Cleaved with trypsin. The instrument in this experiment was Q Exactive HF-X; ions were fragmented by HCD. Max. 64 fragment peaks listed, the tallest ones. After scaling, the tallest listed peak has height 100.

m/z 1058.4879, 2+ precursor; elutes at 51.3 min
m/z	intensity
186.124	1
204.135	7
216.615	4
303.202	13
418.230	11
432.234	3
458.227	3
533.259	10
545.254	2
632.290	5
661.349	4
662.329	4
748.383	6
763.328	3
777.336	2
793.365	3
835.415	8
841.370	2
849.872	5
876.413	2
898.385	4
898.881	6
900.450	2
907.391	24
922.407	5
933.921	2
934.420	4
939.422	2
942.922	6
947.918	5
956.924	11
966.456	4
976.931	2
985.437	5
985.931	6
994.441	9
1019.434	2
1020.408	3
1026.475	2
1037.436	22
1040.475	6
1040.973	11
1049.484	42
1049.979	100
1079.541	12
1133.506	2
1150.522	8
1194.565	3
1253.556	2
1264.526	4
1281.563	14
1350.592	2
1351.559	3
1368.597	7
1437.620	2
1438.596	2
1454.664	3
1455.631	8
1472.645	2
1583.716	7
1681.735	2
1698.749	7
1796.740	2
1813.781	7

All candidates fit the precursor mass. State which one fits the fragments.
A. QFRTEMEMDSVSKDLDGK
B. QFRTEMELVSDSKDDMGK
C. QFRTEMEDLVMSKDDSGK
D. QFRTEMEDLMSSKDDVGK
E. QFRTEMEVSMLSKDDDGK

QFRTEMEDLMSSKDDVGK, listed as D.

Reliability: almost certain
Annotated peaks:
* 204.135 = y2
* 303.202 = y3
* 418.230 = y4
* 533.259 = y5
* 661.349 = y6
* 748.383 = y7
* 835.415 = y8
* 966.456 = y9
* 1079.541 = y10
* 1194.565 = y11
* 1454.664 = y13
* 432.234 = b3
* 662.329 = b5
* 793.365 = b6
* 922.407 = b7
* 1037.436 = b8
* 1150.522 = b9
* 1281.563 = b10
* 1368.597 = b11
* 1455.631 = b12
* 1583.716 = b13
* 1698.749 = b14
* 849.872 = b14^2+
* 1813.781 = b15
* 907.391 = b15^2+
* 956.924 = b16^2+
* 985.437 = b17^2+
* 186.124 = y2-H2O
* 1019.434 = b8-H2O
* 1020.408 = b8-NH3
* 1133.506 = b9-NH3
* 1264.526 = b10-NH3
* 1350.592 = b11-H2O
* 1351.559 = b11-NH3
* 1437.620 = b12-H2O
* 1438.596 = b12-NH3
* 1681.735 = b14-NH3
* 841.370 = b14-NH3^2+
* 1796.740 = b15-NH3
* 898.385 = b15-H2O^2+
* 898.881 = b15-NH3^2+
* 947.918 = b16-H2O^2+
* 976.931 = b17-NH3^2+
* 1049.484 = parent-H2O^2+
* 1049.979 = parent-NH3^2+
* 458.227 = internal KDDV
* 985.931 = b17^2+ isotope